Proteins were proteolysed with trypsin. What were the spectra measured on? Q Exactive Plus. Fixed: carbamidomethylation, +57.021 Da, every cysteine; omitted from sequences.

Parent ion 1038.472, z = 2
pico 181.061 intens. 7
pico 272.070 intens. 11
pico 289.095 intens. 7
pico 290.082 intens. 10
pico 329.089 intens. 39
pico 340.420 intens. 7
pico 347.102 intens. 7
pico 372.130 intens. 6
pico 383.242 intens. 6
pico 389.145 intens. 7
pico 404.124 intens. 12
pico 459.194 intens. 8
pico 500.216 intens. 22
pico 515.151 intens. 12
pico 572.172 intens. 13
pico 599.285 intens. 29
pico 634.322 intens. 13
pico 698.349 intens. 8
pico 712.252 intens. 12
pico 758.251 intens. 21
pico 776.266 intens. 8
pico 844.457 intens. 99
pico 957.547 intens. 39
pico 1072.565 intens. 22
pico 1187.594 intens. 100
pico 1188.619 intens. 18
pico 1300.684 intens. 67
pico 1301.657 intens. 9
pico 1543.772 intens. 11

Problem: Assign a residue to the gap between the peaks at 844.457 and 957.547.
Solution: They sit 113.090 apart, and that matches leucine or isoleucine (L/I) (residue mass 113.084).

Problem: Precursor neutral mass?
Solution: It is 2074.929 Da, since (m/z − 1.00728) × 2 gives that value.

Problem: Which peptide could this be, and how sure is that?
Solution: ECGADGWIN[Deamidated]DIPLCEVVK (confident)

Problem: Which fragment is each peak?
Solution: b2-H2O = 272.07; CGA internal = 289.10; b2 = 290.08; b3-H2O = 329.09; b3 = 347.10; CEV internal = 389.15; CGAD internal = 404.12; PLCE internal = 500.22; b5-H2O = 515.15; b6-H2O = 572.17; PLCEV internal = 599.29; y5 = 634.32; PLCEVV internal = 698.35; b7-H2O = 758.25; b7 = 776.27; y7 = 844.46; y8 = 957.55; y9 = 1072.57; y10 = 1187.59; y11 = 1300.68; y13 = 1543.77